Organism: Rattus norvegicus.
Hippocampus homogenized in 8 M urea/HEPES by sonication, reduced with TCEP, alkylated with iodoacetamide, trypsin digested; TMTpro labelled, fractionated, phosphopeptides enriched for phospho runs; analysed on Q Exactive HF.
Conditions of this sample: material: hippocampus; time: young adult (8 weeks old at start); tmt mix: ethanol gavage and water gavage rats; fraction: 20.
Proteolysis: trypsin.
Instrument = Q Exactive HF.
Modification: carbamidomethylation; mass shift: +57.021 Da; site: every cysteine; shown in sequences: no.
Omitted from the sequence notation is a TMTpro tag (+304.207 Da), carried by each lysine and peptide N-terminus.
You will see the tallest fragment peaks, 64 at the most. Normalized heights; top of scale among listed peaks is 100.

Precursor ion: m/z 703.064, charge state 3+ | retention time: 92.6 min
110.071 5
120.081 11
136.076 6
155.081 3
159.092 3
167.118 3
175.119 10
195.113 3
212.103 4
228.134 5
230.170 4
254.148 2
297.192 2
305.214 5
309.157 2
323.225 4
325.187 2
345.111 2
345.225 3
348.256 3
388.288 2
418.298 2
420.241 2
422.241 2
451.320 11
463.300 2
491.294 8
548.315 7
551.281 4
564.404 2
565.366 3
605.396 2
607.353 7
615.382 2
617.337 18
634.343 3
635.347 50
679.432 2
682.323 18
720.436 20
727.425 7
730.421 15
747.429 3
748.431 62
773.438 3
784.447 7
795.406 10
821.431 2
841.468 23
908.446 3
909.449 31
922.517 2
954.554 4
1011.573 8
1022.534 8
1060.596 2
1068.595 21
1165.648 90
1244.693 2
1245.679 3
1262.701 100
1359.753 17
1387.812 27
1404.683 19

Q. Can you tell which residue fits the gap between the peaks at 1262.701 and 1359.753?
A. A residue mass of 97.053, that of proline (P), matches the observed gap of 97.052.

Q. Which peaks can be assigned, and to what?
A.
155.081,int PG
159.092,W immonium
167.118,int PP-CO
175.119,y1
195.113,int PP
212.103,int PGG
228.134,int GGL
305.214,intact tag
309.157,int PPGG
325.187,int PGGL
345.225,y3
422.241,int PPGGL
463.300,a1
491.294,b1
548.315,b2
607.353,a3
617.337,b3-H2O
635.347,b3
720.436,a4
727.425,y6
730.421,b4-H2O
748.431,b4
784.447,y7
841.468,y8
954.554,y9
1011.573,y10
1068.595,y11
1165.648,y12
1245.679,y13-NH3
1262.701,y13
1359.753,y14

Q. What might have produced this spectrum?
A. WGSLPPPGGLGGPWVAVR
Match confidence: 99%

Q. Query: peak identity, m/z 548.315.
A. m/z 548.315 is labelled b2, which refers to the first 2 residues (WG), charge 1+.

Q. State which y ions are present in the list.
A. y1, y3, y6, y7, y8, y9, y10, y11, y12, y13 and y14.